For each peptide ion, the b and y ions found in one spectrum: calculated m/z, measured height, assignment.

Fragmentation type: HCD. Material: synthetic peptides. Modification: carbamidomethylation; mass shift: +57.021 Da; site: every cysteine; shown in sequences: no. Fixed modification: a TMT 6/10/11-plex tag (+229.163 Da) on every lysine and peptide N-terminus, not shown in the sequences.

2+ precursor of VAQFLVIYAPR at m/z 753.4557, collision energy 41
1234.74 / 20 b9
1177.67 / 579 y10
1163.70 / 50 b8
1106.64 / 190 y9
1000.64 / 340 b7
978.58 / 230 y8
887.56 / 909 b6
831.51 / 210 y7
788.49 / 999 b5
718.42 / 160 y6
675.40 / 999 b4
619.36 / 170 y5
528.33 / 699 b3
506.27 / 220 y4
400.28 / 480 b2
343.21 / 190 y3
329.24 / 709 b1
272.17 / 420 y2
175.12 / 300 y1

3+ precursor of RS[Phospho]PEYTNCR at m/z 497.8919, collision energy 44
939.40 / 410 y7
842.35 / 170 y6
713.30 / 509 y5
550.24 / 539 y4
449.19 / 190 y3
390.19 / 60 b4^2
386.27 / 130 b1
335.15 / 140 y2
277.14 / 310 b2^2
193.64 / 999 b1^2
175.12 / 559 y1

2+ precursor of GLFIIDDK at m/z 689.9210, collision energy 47
1003.57 / 30 b7
979.57 / 20 y6
888.54 / 80 b6
832.50 / 40 y5
773.51 / 50 b5
719.41 / 150 y4
660.43 / 310 b4
606.33 / 160 y3
547.34 / 999 b3
491.30 / 300 y2
400.28 / 919 b2
376.28 / 579 y1
287.19 / 779 b1